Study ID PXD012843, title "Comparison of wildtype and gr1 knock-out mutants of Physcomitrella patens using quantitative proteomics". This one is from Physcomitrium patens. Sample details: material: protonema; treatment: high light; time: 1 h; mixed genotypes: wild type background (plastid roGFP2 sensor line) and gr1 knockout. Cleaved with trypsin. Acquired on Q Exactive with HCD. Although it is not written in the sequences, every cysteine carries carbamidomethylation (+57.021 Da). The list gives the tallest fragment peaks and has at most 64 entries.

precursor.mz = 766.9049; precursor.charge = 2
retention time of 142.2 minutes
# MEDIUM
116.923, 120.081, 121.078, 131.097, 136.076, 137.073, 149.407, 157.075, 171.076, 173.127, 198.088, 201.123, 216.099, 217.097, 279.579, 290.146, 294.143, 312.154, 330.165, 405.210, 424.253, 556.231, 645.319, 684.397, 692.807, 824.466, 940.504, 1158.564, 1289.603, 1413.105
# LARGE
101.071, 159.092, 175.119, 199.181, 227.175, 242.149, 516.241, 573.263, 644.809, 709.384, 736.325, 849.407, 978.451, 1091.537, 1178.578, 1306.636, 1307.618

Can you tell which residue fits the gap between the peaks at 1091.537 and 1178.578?
The residue matching the gap of 87.041 is serine (S), residue mass 87.032.

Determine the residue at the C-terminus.
Arginine [R].

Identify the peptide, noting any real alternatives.
1) LLQSLELYGPEDR	0.99

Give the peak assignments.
{"573.26": "y(5)", "736.33": "y(6)", "1178.58": "y(10)", "978.45": "y(8)", "199.18": "a(2)", "849.41": "y(7)", "101.07": "Imm-Q", "175.12": "y(1)", "227.18": "b(2)", "1091.54": "y(9)", "242.15": "internal-LQ", "644.81": "y(11)-H2O(2+)", "516.24": "y(4)", "1306.64": "y(11)", "330.17": "internal-SLE", "198.09": "internal-QS-H2O", "1289.60": "y(11)-NH3", "201.12": "internal-SL", "290.15": "y(2)", "136.08": "Imm-Y", "424.25": "b(4)-H2O", "216.10": "internal-QS", "684.40": "b(6)", "173.13": "internal-SL-CO", "556.23": "y(5)-NH3", "312.15": "internal-SLE-H2O"}